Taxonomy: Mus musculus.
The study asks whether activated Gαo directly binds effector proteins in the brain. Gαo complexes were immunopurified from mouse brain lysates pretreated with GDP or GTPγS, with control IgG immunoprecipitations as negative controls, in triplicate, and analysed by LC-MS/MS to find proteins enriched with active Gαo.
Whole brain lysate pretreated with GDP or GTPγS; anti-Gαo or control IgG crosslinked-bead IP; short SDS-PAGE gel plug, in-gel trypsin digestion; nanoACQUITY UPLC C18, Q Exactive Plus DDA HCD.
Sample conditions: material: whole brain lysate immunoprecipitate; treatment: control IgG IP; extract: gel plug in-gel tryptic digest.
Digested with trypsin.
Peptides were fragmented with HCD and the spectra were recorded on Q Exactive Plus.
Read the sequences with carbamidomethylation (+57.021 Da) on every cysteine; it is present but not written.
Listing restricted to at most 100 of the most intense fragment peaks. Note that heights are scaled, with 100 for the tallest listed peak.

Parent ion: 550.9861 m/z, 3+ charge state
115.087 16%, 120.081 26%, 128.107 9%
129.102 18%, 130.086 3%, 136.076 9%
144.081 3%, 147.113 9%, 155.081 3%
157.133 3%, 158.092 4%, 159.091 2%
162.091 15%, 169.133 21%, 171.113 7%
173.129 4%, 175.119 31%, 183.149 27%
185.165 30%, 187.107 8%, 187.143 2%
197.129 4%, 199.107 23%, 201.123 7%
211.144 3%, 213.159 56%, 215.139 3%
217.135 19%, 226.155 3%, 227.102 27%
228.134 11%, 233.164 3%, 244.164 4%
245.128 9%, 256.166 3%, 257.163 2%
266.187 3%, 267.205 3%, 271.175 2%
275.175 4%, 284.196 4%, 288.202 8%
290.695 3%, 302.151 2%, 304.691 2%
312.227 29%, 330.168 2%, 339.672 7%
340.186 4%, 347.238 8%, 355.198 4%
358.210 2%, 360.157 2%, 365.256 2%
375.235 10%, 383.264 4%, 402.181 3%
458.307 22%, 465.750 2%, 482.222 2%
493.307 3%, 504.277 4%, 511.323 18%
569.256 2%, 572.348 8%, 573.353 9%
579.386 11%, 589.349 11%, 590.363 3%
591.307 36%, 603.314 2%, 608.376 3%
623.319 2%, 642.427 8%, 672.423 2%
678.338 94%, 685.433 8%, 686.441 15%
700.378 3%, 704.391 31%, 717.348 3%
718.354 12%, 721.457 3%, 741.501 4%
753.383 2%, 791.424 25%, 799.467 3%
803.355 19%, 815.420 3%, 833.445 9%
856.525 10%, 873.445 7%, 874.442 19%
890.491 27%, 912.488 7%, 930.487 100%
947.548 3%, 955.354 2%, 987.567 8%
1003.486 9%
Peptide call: (+42.01)-LKVQPIPELSELSR
P(correct): 85%
Modifications: acetylation on the N-terminus | Calculated monoisotopic mass: 1649.9352 Da | Cleavages seen: 10 of 13 | Protein: Unconventional myosin-XVIIIa (Myo18a, Q9JMH9) | Measured neutral mass: 1649.936 Da | Order not shown by the fragments: L1-K2, P7-E8, L12-S13
Identified fragments: 175.119 [y1], 375.235 [y3], 504.277 [y4], 591.307 [y5], 704.391 [y6], 930.487 [y8], 465.750 [y8^2+], 284.196 [b2], 383.264 [b3], 511.323 [b4], 256.166 [b4^2+], 608.376 [b5], 304.691 [b5^2+], 721.457 [b6], 947.548 [b8], 158.092 [y1-17], 358.210 [y3-17], 815.420 [y7-18], 266.187 [b2-18], 365.256 [b3-18], 493.307 [b4-18], 590.363 [b5-18], 128.107 [a1], 340.186 [internal-IPE]